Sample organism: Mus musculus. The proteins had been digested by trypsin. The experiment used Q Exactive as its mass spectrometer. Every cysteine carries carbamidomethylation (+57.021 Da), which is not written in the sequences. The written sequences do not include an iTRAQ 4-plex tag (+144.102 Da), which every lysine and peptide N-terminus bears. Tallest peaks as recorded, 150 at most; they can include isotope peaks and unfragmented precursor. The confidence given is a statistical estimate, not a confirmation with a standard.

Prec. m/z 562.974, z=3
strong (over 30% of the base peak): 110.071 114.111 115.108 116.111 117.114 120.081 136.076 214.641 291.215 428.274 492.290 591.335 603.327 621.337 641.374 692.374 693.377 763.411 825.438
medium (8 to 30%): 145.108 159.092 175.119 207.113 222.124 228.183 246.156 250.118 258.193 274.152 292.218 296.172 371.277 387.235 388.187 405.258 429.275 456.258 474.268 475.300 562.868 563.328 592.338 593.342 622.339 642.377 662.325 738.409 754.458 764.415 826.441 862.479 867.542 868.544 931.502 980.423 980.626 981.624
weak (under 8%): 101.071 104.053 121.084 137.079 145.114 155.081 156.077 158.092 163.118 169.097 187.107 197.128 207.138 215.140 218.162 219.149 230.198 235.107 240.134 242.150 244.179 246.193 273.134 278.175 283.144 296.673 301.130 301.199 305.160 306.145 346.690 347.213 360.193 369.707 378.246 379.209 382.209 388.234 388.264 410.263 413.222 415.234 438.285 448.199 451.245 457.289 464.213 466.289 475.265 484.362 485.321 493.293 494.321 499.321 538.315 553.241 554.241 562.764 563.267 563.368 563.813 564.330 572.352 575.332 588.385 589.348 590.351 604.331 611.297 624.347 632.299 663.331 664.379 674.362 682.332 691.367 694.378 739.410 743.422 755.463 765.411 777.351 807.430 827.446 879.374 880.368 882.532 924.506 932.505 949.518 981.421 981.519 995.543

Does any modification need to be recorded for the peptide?
Nope.

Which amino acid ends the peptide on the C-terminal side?
It is lysine (K).

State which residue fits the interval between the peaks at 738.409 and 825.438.
gap=87.029; residue=serine (S); residue mass=87.032

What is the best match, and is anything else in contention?
ELSFAAVSFYHK (high)

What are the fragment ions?
y1 = 291.215, b5 = 692.374, reporter ion = 117.114, y2 = 428.274, b6 = 763.411, F immonium = 120.081, reporter ion = 116.111, reporter ion = 114.111, reporter ion = 115.108, Y immonium = 136.076, H immonium = 110.071, b4 = 621.337, y3 = 591.335, y2²⁺ = 214.641, b4-H2O = 603.327, y5 = 825.438, b5+i = 693.377, intact tag = 145.108, b6+i = 764.415, b3 = 474.268, y3²⁺ = 296.172, b3-H2O = 456.258, y4 = 738.409, a4 = 593.342, internal-SF-CO = 207.113, b2 = 387.235, b1 = 274.152, b4+i = 622.339, b8-H2O = 931.502, y5+i = 826.441, y2+i = 429.275, y1+i = 292.218, a1 = 246.156, y3+i = 592.338, b7 = 862.479, y5²⁺ = 413.222, b4-H2O+i = 604.331, internal-SF = 235.107, y6 = 924.506, y2-H2O = 410.263, internal-YH = 301.130, y2²⁺+i = 215.140, y4²⁺ = 369.707, b5+2i = 694.378, b8-H2O+i = 932.505, a5 = 664.379, y5-H2O = 807.430, y4+i = 739.410, y3²⁺+i = 296.673, F immonium+i = 121.084, y7 = 995.543, b8 = 949.518, internal-SFA = 306.145, b5-H2O = 674.362, internal-YH-CO = 273.134, internal-VS = 187.107, internal-VS-H2O = 169.097, Y immonium+i = 137.079, internal-FYH = 448.199, internal-AAV = 242.150, y5+2i = 827.446

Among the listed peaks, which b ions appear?
b1, b2, b3, b4, b5, b6, b7 and b8.

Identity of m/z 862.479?
The ion b7 accounts for m/z 862.479: the first 7 residues (ELSFAAV), charge 1+.

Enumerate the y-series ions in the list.
y1, y2, y3, y4, y5, y6 and y7.